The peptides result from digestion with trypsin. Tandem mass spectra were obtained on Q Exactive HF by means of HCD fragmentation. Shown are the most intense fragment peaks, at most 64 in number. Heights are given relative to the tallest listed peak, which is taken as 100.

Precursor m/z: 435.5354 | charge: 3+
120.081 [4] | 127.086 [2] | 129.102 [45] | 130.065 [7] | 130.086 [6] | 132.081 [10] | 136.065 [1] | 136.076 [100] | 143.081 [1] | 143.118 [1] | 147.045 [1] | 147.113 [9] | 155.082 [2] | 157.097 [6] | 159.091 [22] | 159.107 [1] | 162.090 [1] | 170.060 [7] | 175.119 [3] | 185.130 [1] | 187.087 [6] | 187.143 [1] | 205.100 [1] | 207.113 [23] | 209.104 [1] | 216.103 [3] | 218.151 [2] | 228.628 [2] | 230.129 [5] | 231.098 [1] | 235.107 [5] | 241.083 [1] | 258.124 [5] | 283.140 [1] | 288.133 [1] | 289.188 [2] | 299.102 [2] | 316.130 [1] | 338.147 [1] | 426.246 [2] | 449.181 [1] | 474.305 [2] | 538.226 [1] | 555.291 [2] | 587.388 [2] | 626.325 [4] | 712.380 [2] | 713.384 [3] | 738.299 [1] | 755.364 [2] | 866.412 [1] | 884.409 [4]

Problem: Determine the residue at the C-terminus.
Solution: That is lysine (K).

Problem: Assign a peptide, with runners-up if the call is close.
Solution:
- YAWEEAEHAAK: 99%

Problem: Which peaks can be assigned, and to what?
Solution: 136.076: imm Y, 129.102: y1-18, 207.113: a2, 159.091: imm W, 147.113: y1, 130.086: y1-17, 230.129: int AW-28, 235.107: b2, 258.124: int AW, 884.409: y8, 626.325: y6, 218.151: y2, 289.188: y3, 755.364: y7, 426.246: y4, 555.291: y5, 866.412: y8-18, 338.147: int AEH, 316.130: int WE, 288.133: int WE-28, 143.081: int AA, 209.104: int HA

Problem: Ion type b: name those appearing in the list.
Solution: b2.

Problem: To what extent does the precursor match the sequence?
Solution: Theoretical m/z 435.5350; mass error +0.8 ppm.

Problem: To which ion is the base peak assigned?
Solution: The ion imm Y gives the peak at m/z 136.076; it corresponds to the immonium ion of tyrosine.

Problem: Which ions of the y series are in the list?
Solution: y1, y2, y3, y4, y5, y6, y7 and y8.